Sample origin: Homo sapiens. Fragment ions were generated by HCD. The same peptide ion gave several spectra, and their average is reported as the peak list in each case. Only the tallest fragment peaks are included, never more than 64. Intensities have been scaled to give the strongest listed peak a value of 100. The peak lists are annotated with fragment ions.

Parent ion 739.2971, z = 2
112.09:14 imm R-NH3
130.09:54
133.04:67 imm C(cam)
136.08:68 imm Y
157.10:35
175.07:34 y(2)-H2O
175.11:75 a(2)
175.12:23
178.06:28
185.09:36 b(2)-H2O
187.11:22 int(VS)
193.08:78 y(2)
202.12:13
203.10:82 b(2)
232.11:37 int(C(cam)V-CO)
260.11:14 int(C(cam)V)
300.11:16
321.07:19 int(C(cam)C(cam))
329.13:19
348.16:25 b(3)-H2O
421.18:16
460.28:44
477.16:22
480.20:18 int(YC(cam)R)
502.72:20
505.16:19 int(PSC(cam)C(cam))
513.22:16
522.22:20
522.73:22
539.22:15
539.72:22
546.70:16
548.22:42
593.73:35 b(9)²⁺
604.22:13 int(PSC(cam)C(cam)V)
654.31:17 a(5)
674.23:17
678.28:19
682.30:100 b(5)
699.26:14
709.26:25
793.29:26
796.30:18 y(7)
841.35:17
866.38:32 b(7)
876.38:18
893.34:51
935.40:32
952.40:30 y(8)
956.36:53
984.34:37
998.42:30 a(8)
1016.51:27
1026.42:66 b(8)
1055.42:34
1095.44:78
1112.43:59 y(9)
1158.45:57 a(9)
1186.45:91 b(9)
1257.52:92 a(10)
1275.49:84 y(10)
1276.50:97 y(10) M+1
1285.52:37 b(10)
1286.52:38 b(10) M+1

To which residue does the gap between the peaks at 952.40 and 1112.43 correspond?
The residue matching the gap of 160.03 is cysteine (C) with carbamidomethylation, residue mass 160.03.

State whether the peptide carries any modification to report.
Yes, modified as follows: carbamidomethylation on C4, carbamidomethylation on C8 and carbamidomethylation on C9.

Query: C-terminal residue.
That is serine (S).

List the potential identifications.
TTYC(cam)RPSC(cam)C(cam)VSS
Match probability: 0.99

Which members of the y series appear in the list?
y2, y7, y8, y9 and y10.

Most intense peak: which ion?
The ion observed at m/z 682.30 is b(5). It represents the first 5 residues (TTYCR), charge 1+.